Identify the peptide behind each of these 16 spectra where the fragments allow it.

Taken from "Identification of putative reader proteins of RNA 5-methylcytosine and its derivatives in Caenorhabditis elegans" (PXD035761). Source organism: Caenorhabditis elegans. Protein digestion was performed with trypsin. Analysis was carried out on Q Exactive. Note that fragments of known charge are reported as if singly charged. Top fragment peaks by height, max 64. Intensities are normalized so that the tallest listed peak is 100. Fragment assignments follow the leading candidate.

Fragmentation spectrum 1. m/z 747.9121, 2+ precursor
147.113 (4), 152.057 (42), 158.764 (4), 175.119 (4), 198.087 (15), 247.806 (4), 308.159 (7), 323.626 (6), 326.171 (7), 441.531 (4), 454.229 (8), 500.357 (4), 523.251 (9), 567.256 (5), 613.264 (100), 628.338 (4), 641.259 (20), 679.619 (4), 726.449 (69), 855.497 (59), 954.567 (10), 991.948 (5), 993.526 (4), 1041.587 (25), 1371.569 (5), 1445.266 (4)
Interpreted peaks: y1 175.119, y4 500.357, y6 726.449, y7 855.497, y8 954.567, y9 1041.587, b3 326.171, b4 454.229, b3-H2O 308.159, b5-H2O 523.251
Sequences that fit:
#1 (pyro)-QTIQSVEPEIVLR: 99%
Calculated mass: 1493.8090 Da; Matched intensity: 46%; Bond coverage: 7 of 12; Protein's organism: Caenorhabditis elegans

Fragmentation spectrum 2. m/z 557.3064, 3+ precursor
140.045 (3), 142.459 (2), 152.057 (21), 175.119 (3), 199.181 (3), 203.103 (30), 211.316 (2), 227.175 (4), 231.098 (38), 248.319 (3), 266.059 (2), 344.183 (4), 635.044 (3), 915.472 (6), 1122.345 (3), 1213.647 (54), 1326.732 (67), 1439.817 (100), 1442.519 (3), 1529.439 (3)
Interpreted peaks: y1 175.119, y8 915.472, y11 1213.647, y12 1326.732, y13 1439.817, b2 231.098, b3 344.183, a2 203.103, internal LL-CO 199.181, internal LL 227.175
Sequences that fit:
#1 TELLAARPQMPSSLR: 90%
Calculated mass: 1668.8981 Da; Matched intensity: 87%; Bond coverage: 5 of 14

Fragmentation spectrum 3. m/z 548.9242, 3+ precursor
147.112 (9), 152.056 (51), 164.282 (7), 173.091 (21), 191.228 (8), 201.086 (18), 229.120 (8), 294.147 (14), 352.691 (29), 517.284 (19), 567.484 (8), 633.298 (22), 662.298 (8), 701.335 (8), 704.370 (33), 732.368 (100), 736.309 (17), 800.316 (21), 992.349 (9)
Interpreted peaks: y1 147.112, y2 294.147, y6 800.316, b2 201.086, b5 633.298, b6 732.368, y6-CH4SO 736.309, a2 173.091, a6 704.370, internal ID 229.120
Sequences that fit:
#1 AEREFVIDEDFM(ox)K: 99%
Calculated mass: 1643.7501 Da; Matched intensity: 64%; Bond coverage: 6 of 12; Protein's organism: Caenorhabditis elegans

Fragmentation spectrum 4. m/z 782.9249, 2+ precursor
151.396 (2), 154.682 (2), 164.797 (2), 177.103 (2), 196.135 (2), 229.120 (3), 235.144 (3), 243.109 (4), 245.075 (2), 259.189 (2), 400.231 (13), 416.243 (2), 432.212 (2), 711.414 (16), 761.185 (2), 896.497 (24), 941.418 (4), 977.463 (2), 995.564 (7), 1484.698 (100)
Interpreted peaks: y3 400.231, y6 711.414, y8 896.497, y9 995.564, b2 229.120
Sequences that fit:
#1 IDVNQVNAPTLPQR: 90%
Calculated mass: 1563.8369 Da; Matched intensity: 32%; Bond coverage: 5 of 13; Protein's organism: Caenorhabditis elegans

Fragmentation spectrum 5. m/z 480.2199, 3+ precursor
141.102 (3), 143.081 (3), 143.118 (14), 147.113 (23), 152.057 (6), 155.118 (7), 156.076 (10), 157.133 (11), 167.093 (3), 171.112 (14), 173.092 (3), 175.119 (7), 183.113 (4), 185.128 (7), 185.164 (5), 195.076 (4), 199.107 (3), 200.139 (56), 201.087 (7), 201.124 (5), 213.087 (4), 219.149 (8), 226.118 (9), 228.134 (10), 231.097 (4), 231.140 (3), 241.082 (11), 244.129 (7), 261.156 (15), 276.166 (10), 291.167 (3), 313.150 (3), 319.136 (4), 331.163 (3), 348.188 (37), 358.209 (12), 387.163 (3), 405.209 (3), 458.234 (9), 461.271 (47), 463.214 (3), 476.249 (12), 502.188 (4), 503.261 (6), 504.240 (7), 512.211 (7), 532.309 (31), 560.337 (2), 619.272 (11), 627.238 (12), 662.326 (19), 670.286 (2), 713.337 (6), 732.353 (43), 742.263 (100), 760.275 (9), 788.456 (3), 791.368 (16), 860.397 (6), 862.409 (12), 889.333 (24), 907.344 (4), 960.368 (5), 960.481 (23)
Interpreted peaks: y1 147.113, y2 261.156, y3 348.188, y4 461.271, y4(2+) 231.140, y5 532.309, b6 760.275, b7 907.344, y2-NH3 244.129, y3-NH3 331.163, b2-H2O 241.082, b4-H2O 512.211, b5-H2O 627.238, b6-H2O 742.263, b7-H2O 889.333, b8-H2O 960.368, a2 231.097, internal AL-CO 157.133, internal LS-H2O 183.113, internal AL 185.128, internal LS 201.124, internal DRD 387.163, internal DRDD 502.188
Sequences that fit:
#1 EEDRDDFALSNK: 99%
Calculated mass: 1437.6372 Da; Matched intensity: 49%; Bond coverage: 6 of 11; Protein's organism: Caenorhabditis elegans

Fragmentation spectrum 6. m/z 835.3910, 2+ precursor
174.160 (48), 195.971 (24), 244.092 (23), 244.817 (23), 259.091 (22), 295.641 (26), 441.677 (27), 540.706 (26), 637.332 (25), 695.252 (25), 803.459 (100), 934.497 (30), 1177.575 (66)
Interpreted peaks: y7 803.459, y8 934.497, y10 1177.575, b2 259.091, internal NE 244.092
Sequences that fit:
#1 EEAYNEMVEVTSIR: 90%
Calculated mass: 1668.7665 Da; Matched intensity: 52%; Bond coverage: 4 of 13; Protein's organism: Caenorhabditis elegans

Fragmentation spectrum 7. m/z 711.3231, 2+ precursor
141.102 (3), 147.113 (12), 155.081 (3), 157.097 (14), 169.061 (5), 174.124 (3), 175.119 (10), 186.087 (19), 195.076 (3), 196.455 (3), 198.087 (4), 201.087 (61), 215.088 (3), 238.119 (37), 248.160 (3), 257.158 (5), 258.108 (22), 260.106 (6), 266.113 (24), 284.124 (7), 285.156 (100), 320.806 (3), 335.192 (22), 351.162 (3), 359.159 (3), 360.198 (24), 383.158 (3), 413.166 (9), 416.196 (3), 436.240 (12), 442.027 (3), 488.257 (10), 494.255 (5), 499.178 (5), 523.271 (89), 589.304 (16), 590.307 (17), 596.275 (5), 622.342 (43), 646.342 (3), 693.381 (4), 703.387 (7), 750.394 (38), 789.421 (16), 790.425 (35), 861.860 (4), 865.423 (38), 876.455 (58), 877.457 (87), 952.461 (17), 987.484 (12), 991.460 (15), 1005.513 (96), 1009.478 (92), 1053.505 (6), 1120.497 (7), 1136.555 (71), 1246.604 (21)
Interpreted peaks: y1 147.113, y2 248.160, y3 335.192, y4 436.240, y5 523.271, y6 622.342, y7 693.381, y8 750.394, y9 865.423, y10 952.461, y11 1009.478, b3 284.124, b4 413.166, y11-H2O 991.460, y13-H2O(2+) 596.275, b2-H2O 195.076, b3-H2O 266.113, internal AEG 258.108, internal TAEG 359.159
Sequences that fit:
#1 (pyro)-QTAEGSDGAVSTSTK: 99%
Calculated mass: 1420.6318 Da; Matched intensity: 37%; Bond coverage: 12 of 14; Protein's organism: Caenorhabditis elegans

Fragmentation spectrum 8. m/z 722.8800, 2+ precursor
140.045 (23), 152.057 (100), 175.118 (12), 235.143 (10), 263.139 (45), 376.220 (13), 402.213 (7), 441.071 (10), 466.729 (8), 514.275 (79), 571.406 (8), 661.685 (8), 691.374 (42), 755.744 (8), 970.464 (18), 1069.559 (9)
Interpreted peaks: y1 175.118, y4 514.275, y9 970.464, y10 1069.559, b2 263.139, b3 376.220, a2 235.143
Sequences that fit:
#1 VYIVGNVADPNQR: 90%
Calculated mass: 1443.7470 Da; Matched intensity: 46%; Bond coverage: 5 of 12; Protein's organism: Caenorhabditis elegans

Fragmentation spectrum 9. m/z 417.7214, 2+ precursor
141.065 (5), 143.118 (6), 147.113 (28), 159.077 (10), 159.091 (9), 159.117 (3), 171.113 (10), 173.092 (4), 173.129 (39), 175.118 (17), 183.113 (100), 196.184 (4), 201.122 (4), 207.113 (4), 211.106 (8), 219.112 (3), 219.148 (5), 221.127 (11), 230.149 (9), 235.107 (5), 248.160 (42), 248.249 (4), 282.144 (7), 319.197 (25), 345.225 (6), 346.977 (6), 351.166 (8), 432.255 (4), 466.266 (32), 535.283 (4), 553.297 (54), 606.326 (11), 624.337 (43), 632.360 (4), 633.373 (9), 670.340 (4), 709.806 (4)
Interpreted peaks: y1 147.113, y2 248.160, y3 319.197, y4 466.266, y5 553.297, y6 624.337, b2 211.106, b3 282.144, y2-H2O 230.149, y5-H2O 535.283, y6-H2O 606.326, b4-H2O 351.166, a2 183.113, internal AS-H2O 141.065, internal VA-CO 143.118, internal AS 159.077, internal VA 171.113, internal AT 173.092, internal SF-CO 207.113, internal FA 219.112, internal SF 235.107
Sequences that fit:
#1 (pyro)-QVASFATK: 99%
Calculated mass: 833.4283 Da; Matched intensity: 76%; Bond coverage: 6 of 7; Protein's organism: Caenorhabditis elegans

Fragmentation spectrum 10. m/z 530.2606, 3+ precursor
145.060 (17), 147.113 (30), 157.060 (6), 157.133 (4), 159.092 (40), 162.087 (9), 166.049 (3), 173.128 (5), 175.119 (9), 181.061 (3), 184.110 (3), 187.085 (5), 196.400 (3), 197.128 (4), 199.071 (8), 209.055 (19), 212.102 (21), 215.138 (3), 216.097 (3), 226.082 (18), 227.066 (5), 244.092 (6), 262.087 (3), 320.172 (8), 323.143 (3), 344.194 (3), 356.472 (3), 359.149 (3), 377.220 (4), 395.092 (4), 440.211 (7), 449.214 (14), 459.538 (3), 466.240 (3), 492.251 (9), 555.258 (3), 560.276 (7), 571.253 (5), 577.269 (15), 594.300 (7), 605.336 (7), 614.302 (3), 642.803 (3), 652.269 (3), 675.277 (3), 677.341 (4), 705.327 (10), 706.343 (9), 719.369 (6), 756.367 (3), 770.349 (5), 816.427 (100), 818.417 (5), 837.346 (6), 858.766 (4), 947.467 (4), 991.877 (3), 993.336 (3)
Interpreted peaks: y1 147.113, y4 571.253, b2 145.060, b3 216.097, b4 344.194, b7 719.369
Sequences that fit:
#1 GSAKDIFAEVNYM(ox)K: 70%
#2 RYEQQLNTFM(ox)NK isolated at M+1: 10%
More than one sequence is compatible with the scan.

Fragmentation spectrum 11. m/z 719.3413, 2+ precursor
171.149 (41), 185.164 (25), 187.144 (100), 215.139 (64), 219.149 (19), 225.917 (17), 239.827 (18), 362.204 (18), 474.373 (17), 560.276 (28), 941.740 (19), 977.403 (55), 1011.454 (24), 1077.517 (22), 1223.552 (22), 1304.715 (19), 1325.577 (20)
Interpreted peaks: y9 977.403, y11 1223.552, b2 215.139, b3 362.204, a2 187.144
Sequences that fit:
#1 TLFVGEEEEEGAK: 90%
Calculated mass: 1436.6671 Da; Matched intensity: 49%; Bond coverage: 3 of 12; Protein's organism: Caenorhabditis elegans

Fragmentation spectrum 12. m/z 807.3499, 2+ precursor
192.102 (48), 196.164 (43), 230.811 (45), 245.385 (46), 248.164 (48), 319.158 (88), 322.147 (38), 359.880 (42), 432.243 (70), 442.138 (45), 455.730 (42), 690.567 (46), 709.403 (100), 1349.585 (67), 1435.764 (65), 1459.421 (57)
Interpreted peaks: y3 319.158, y4 432.243, y13 1349.585
Sequences that fit:
#1 YTDGSDNNDVTIGDK: 60%

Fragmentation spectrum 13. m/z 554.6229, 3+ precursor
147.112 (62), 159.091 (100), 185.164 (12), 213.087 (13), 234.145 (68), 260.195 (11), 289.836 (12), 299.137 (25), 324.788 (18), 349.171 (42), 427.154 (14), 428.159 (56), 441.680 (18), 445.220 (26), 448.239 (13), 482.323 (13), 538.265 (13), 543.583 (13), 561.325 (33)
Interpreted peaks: y1 147.112, y2 234.145, y3 349.171, y4 448.239, y5 561.325, b6 538.265, W immonium 159.091
Sequences that fit:
#1 NPTPGAYTWILVDSK: 90%
Calculated mass: 1660.8461 Da; Matched intensity: 59%; Bond coverage: 6 of 14; Protein's organism: Caenorhabditis elegans

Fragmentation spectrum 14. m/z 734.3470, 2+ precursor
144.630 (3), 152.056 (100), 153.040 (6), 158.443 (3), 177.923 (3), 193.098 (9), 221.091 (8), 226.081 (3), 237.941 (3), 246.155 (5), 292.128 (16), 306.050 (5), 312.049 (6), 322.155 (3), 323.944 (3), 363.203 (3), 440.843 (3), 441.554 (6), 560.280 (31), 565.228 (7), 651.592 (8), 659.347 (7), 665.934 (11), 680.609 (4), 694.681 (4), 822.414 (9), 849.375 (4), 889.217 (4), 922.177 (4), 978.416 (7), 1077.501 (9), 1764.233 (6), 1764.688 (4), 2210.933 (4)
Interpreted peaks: y7 849.375, y8 978.416, b2 221.091, b3 292.128, b10 1077.501, a2 193.098
Sequences that fit:
#1 GYAVVEEEVTDEK: 90%
Calculated mass: 1466.6777 Da; Matched intensity: 17%; Bond coverage: 5 of 12; Protein's organism: Caenorhabditis elegans

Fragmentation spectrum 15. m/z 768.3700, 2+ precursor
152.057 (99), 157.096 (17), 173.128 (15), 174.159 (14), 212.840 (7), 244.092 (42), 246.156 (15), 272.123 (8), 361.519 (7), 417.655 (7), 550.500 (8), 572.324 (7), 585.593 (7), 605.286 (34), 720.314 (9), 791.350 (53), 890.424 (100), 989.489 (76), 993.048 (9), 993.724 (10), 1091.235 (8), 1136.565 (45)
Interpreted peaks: y2 246.156, y5 605.286, y6 720.314, y7 791.350, y8 890.424, y9 989.489, y10 1136.565, b2 157.096, b3 272.123, internal DQ 244.092
Sequences that fit:
#1 GVDQFVVADTEEAR: 99%
Calculated mass: 1534.7264 Da; Matched intensity: 67%; Bond coverage: 9 of 13; Protein's organism: Caenorhabditis elegans

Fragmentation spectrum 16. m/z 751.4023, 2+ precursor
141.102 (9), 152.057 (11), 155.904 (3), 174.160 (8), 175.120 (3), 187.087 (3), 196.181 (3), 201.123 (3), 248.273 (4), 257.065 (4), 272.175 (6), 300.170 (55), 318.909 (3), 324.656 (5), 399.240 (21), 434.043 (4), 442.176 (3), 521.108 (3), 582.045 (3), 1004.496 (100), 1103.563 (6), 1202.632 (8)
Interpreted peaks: y1 175.120, y9 1004.496, y10 1103.563, y11 1202.632, b2 300.170, b3 399.240, a2 272.175
Sequences that fit:
#1 LWVVPC(cam)YGALPAR: 90%
Calculated mass: 1500.7911 Da; Matched intensity: 74%; Bond coverage: 4 of 12; Protein's organism: Caenorhabditis elegans